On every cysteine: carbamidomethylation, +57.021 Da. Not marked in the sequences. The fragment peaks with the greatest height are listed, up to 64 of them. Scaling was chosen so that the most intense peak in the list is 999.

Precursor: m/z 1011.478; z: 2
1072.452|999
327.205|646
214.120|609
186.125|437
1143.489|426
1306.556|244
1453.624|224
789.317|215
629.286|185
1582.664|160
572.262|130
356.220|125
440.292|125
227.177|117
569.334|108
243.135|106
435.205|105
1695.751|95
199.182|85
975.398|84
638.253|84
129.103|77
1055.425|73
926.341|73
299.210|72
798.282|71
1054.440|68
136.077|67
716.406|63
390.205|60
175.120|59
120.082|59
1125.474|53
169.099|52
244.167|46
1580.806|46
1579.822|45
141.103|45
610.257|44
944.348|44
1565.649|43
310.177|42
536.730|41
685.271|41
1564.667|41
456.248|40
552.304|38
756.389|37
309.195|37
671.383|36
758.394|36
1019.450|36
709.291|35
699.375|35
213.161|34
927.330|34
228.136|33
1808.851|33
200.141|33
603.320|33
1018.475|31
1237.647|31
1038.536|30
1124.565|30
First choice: NVLLEFYAPWCGHCQK
Estimated confidence: uncertain
Also possible: NVLIEFYAPWCGHCQK, uncertain
Leucine and isoleucine cannot be told apart here.
Measured neutral mass: 2020.941 Da
Ions assigned under the best match: y3 = 435.21 | y4 = 572.26 | y5 = 629.29 | y6 = 789.32 | y7 = 975.40 | y8 = 1072.45 | y8++ = 536.73 | y9 = 1143.49 | y10 = 1306.56 | y11 = 1453.62 | y12 = 1582.66 | y13 = 1695.75 | y14 = 1808.85 | b2 = 214.12 | b3 = 327.21 | b4 = 440.29 | b5 = 569.33 | b6 = 716.41 | y1-H2O = 129.10 | y8-NH3 = 1055.43 | y12-H2O = 1564.67 | y12-NH3 = 1565.65 | b3-H2O = 309.20 | b3-NH3 = 310.18 | b5-NH3 = 552.30 | b6-NH3 = 699.38 | a2 = 186.13 | a3 = 299.21 | internal AP-CO = 141.10 | internal AP = 169.10 | internal LL-CO = 199.18 | internal VL = 213.16 | internal LL = 227.18 | internal LE = 243.14 | internal LLE = 356.22 | internal LEF = 390.21 | internal PWCGH = 638.25 | internal PWCGHC = 798.28 | Imm-F = 120.08 | Imm-Y = 136.08

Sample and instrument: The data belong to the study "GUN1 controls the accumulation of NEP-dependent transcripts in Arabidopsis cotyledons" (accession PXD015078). The origin of the sample is Arabidopsis thaliana. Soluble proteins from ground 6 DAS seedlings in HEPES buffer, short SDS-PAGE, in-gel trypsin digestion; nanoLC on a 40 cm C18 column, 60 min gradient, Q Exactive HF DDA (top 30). Sample details: strain: Col-0; genotype: wild type; material: seedlings (cotyledons); treatment: lincomycin; time: 6 days after sowing; extract: soluble protein fraction. The peptides result from digestion with trypsin.